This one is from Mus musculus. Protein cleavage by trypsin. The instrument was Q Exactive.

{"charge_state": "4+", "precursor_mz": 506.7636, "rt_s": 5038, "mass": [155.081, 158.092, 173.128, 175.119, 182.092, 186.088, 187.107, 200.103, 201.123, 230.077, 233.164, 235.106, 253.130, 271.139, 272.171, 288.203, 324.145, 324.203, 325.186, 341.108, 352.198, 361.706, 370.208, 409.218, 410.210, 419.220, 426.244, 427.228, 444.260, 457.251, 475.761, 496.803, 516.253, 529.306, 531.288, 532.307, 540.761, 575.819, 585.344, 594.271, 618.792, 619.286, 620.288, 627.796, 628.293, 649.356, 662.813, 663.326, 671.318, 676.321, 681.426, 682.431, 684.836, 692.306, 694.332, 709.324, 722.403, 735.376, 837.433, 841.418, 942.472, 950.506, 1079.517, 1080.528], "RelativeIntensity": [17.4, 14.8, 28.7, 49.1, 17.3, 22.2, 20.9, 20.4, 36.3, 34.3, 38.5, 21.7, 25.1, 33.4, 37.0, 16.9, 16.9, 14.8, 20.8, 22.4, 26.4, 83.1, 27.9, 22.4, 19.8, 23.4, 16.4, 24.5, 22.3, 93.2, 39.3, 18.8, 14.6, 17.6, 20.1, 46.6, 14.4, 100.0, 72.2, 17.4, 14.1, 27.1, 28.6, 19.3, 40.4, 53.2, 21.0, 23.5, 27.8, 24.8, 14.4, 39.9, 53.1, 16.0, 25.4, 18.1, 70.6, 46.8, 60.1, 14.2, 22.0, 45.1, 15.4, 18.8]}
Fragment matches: y1 = 175.12, y2 = 272.17, y4 = 457.25, y5 = 585.34, y6 = 722.40, y6 2+ = 361.71, y7 = 837.43, y7 2+ = 419.22, y8 = 950.51, y8 2+ = 475.76, y9 2+ = 532.31, y10 2+ = 575.82, y11 2+ = 649.36, y13 2+ = 735.38, b2 = 200.10, b3 = 271.14, b4 = 370.21, b5 = 427.23, y1-NH3 = 158.09, b2-H2O = 182.09, b3-H2O = 253.13, b4-H2O = 352.20, b5-H2O = 409.22, b8-H2O = 709.32, internal SL-CO = 173.13, internal GQ = 186.09, internal SL = 201.12, internal FS = 235.11
Possible sequences:
- QAAVGQGDFSLLDHKGQPR - 99%
Modifications: none; Chemical formula: C87H138N28O28; Precursor error: +0.9 ppm; Bond coverage: 15 of 18; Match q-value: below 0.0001; Order not shown by the fragments: Q1-A2, G7-D8, G16-Q17